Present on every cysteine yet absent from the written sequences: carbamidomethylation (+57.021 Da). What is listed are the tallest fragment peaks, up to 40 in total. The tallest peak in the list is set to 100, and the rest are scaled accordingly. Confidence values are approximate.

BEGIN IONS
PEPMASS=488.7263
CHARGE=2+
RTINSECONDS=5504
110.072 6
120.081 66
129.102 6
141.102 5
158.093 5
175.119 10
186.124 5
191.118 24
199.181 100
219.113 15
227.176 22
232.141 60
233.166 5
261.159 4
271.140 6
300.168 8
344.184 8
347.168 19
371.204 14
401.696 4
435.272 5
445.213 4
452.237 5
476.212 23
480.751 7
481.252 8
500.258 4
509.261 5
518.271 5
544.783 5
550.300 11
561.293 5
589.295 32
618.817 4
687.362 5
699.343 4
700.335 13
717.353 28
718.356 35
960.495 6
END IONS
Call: SSDHDIFR, 95%
Mods: none; Elemental formula: C41H61N13O15; Calculated monoisotopic mass: 975.4410 Da; Error: -3.0 ppm; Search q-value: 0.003; Observed mass: 975.438 Da; Order not shown by the fragments: I6-F7
Ions assigned:
110.07 H immonium
120.08 F immonium
158.09 y1-17
175.12 y1
344.18 y5^2+
401.70 y6^2+
435.27 y3
445.21 y7^2+
550.30 y4
687.36 y5

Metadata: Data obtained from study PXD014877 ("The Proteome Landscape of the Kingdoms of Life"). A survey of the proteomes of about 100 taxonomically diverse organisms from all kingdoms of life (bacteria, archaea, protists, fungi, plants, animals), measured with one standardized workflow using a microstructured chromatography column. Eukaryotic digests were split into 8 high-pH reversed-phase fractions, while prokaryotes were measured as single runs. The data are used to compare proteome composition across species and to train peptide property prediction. Protein digestion was performed with trypsin. Peptides were fragmented with HCD and the spectra were recorded on Q Exactive.